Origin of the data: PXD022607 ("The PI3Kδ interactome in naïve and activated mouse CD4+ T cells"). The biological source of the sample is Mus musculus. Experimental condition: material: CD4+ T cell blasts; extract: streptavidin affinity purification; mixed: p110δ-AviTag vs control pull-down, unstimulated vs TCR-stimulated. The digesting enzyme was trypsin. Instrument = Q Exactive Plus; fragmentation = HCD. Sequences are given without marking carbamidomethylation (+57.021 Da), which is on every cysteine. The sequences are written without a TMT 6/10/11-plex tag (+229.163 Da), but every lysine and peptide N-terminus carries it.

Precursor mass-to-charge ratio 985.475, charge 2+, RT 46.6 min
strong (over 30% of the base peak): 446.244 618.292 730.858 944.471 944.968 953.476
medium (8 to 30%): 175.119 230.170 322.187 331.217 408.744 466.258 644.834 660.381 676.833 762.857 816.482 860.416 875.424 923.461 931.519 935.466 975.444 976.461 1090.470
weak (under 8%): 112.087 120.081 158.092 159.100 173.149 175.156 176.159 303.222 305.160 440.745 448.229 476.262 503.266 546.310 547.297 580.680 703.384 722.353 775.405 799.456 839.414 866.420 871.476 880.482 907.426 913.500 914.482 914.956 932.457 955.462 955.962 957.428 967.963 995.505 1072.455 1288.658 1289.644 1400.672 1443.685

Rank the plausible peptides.
1. TDGDIEDDRLAAM(ox)FR - 0.99

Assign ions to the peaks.
175.119: y1, 322.187: y2, 880.482: y7, 440.745: y7²⁺, 995.505: y8, 676.833: y11²⁺, 762.857: y13²⁺, 331.217: b1, 446.244: b2, 503.266: b3, 618.292: b4, 860.416: b6, 975.444: b7, 1090.470: b8, 158.092: y1-NH3, 305.160: y2-NH3, 476.262: y4-CH4SO, 547.297: y5-CH4SO, 660.381: y6-CH4SO, 816.482: y7-CH4SO, 408.744: y7-CH4SO²⁺, 1288.658: y11-CH4SO, 644.834: y11-CH4SO²⁺, 730.858: y13-CH4SO²⁺, 957.428: b7-H2O, 1072.455: b8-H2O, 303.222: a1, 953.476: prec-CH4SO²⁺, 112.087: Imm-R-NH3, 120.081: Imm-F, 230.170: cleaved tag

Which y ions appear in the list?
y1, y2, y7, y8, y11 and y13.